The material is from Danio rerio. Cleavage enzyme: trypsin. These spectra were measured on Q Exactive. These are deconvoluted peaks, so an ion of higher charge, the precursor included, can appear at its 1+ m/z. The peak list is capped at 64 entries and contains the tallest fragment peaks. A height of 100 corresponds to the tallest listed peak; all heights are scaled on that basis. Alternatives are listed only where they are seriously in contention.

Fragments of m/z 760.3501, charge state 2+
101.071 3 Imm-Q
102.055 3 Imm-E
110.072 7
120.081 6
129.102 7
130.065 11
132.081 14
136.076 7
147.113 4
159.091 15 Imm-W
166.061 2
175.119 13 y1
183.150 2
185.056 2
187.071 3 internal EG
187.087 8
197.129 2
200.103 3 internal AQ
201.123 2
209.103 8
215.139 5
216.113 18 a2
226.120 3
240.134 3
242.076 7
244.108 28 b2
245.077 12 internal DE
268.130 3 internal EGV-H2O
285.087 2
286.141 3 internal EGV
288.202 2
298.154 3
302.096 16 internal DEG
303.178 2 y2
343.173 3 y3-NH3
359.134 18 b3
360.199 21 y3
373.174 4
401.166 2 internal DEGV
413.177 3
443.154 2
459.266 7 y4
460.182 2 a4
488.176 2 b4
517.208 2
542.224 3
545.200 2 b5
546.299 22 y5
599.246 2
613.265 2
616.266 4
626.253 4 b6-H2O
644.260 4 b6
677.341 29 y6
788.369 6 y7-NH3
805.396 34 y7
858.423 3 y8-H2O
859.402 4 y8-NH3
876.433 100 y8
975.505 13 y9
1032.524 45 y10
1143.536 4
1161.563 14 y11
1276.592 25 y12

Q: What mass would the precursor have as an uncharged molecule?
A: Neutral mass: 1518.686 Da; formula: (m/z − 1.00728) × 2.

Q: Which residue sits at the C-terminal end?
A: R = arginine.

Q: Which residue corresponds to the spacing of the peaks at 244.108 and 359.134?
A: Observed 115.026, residue mass 115.027, matched to aspartate (D).

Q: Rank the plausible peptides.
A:
1. GWDEGVAQMSVGQR (99%)

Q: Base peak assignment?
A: m/z 876.433 is due to y8, that is, the last 8 residues (AQMSVGQR), charge 1+.

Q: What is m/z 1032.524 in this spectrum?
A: The m/z 1032.524 peak is y10, meaning the last 10 residues (GVAQMSVGQR), charge 1+.